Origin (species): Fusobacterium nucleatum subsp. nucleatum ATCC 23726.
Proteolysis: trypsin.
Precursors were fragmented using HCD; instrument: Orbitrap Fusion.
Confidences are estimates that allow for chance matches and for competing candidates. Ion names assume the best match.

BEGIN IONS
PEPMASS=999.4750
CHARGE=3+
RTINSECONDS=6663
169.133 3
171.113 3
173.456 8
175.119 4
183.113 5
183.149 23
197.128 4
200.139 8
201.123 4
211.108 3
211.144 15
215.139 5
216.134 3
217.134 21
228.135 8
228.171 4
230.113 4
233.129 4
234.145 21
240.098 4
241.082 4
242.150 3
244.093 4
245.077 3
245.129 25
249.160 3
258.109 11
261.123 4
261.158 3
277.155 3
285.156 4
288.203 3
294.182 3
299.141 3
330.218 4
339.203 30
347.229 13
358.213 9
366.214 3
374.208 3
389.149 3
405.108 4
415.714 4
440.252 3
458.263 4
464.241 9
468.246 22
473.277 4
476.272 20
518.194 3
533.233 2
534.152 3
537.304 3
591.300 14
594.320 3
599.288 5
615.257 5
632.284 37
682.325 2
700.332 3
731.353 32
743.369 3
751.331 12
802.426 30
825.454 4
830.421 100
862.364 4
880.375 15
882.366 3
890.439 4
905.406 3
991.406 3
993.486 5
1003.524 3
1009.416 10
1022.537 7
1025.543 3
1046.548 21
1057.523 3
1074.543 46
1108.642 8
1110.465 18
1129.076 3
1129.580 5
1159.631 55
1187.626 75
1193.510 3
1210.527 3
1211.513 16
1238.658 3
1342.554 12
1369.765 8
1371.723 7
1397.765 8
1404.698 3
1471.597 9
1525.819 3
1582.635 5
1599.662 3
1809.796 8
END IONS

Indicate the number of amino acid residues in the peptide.
Number of residues: 26.

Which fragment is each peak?
169.13: internal VP-CO
183.11: internal IS-H2O
183.15: internal LP-CO
197.13: internal VP
201.12: internal IS
211.14: internal LP
216.13: y2-H2O
217.13: internal PF-CO
230.11: internal GAT
234.15: y2
240.10: internal QE-H2O
242.15: internal IQ
245.08: internal N[Deamidated]E
245.13: internal PF
258.11: internal QE
339.20: internal PIQ
347.23: y3
358.21: internal PFL
389.15: internal QEM
405.11: internal EC[Carbamidomethyl]N[Deamidated]
415.71: b8 2+
458.26: y4-H2O
464.24: b9 2+
468.25: internal PIQE
476.27: y4
518.19: internal C[Carbamidomethyl]N[Deamidated]EI
534.15: internal EEC[Carbamidomethyl]N[Deamidated]
591.30: y5
594.32: b11 2+
599.29: internal PIQEM
615.26: b6-NH3
632.28: b6
700.33: internal PIQEMT
731.35: b7
751.33: y6
802.43: a8
830.42: b8
862.36: y7-H2O
880.38: y7
905.41: y15 2+
991.41: y8-H2O
1009.42: y8
1046.55: a10
1057.52: b10-NH3
1074.54: b10
1110.47: y9
1159.63: a11
1187.63: b11
1193.51: y10-H2O
1211.51: y10
1342.55: y11
1369.77: a13
1397.77: b13
1471.60: y12
1525.82: b14
1582.64: y13-NH3
1599.66: y13
1809.80: y15

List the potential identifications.
1) RMGATDVVPFLPIQEMTTEEC[Carbamidomethyl]N[Deamidated]EISK | firm, 99%

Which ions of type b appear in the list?
b6, b7, b8, b9, b10, b11, b13 and b14.

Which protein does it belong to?
glutamate formimidoyltransferase (ftcD, D5RBK0), residues 84 to 109.

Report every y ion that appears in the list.
y2, y3, y4, y5, y6, y7, y8, y9, y10, y11, y12, y13 and y15.

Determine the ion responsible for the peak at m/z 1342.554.
The peak at m/z 1342.554 is assigned to y11, which represents the last 11 residues (MTTEECNEISK), charge 1+.